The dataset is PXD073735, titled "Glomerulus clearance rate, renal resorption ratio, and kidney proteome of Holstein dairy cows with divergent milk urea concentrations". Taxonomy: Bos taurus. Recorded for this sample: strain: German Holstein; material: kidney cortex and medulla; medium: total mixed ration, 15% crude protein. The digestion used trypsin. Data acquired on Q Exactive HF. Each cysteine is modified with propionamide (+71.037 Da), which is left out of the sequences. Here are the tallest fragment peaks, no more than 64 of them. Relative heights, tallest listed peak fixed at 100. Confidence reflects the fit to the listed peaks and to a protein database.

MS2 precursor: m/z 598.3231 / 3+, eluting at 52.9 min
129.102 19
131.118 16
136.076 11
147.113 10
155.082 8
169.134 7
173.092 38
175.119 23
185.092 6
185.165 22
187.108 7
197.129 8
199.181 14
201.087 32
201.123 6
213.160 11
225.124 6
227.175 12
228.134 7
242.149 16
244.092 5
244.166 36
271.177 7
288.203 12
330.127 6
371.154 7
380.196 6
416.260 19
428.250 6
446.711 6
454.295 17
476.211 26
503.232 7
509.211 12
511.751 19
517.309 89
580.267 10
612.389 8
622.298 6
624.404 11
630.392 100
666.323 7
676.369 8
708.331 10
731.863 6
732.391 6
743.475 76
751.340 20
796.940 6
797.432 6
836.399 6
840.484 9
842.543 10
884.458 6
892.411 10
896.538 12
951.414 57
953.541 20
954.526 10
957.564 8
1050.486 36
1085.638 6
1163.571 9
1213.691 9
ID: AEELHQQDVLLTQLR, 0.99
Calculated mass: 1791.9479 Da | Explained intensity: 66% | Bond coverage: 12 of 14 | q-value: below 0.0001 | Source protein: Tubulin-specific chaperone C (TBCC, Q3SZE9) | Location: 197-211 | Protein's organism: Bos taurus
Peaks accounted for: 175.119: y1 | 288.203: y2 | 416.260: y3 | 517.309: y4 | 630.392: y5 | 743.475: y6 | 842.543: y7 | 957.564: y8 | 1085.638: y9 | 1213.691: y10 | 796.940: y13^2 | 201.087: b2 | 330.127: b3 | 580.267: b5 | 708.331: b6 | 836.399: b7 | 951.414: b8 | 476.211: b8^2 | 1050.486: b9 | 1163.571: b10 | 271.177: y2-17 | 612.389: y5-18 | 173.092: a2 | 185.165: internal-VL-28 | 199.181: internal-LL-28 | 213.160: internal-VL | 227.175: internal-LL | 242.149: internal-QL | 244.092: internal-QD | 509.211: internal-HQQD